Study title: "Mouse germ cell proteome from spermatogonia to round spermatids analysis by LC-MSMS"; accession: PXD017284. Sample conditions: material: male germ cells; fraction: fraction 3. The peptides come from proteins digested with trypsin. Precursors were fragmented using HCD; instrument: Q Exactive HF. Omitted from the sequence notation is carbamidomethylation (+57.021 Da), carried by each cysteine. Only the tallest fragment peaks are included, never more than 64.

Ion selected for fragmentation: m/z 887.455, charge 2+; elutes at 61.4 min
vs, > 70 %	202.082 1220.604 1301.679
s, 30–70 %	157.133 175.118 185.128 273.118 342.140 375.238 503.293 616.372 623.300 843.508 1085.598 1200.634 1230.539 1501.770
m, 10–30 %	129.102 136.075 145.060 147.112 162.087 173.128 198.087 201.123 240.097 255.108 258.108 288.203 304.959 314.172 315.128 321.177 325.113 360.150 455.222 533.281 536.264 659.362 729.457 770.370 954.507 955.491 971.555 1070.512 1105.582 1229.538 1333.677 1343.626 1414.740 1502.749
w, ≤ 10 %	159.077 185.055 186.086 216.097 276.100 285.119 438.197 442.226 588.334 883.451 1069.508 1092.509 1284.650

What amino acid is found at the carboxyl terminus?
R = arginine.

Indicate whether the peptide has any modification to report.
Yes. Reportable: deamidation on N7.

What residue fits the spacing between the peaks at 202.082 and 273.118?
The step is 71.036; alanine (A) has residue mass 71.037 and matches it.

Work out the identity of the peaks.
202.082: b2
1301.679: y11
273.118: b3
503.293: y4
175.118: y1
342.140: b4-H2O
1200.634: y10
375.238: y3
616.372: y5
1085.598: y9
843.508: y7
1501.770: y13
1414.740: y12
360.150: b4
729.457: y6
173.128: int. SL-CO
971.555: y8
255.108: b3-H2O
201.123: int. SL
455.222: b5-H2O
198.087: int. QS-H2O
288.203: y2
159.077: int. AS
1284.650: y11-NH3
186.086: int. NA
216.097: int. QS
185.055: b2-NH3

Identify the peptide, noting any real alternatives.
SNASLTN(deam)NQNLIQSLR (95%)

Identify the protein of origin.
Nucleoprotein TPR (Tpr, F6ZDS4), residues 1459 to 1474.

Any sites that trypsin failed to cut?
Zero missed sites.

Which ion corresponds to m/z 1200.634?
m/z 1200.634, ion y10, the last 10 residues (NNQNLIQSLR), charge 1+.

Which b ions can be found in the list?
b2, b3 and b4.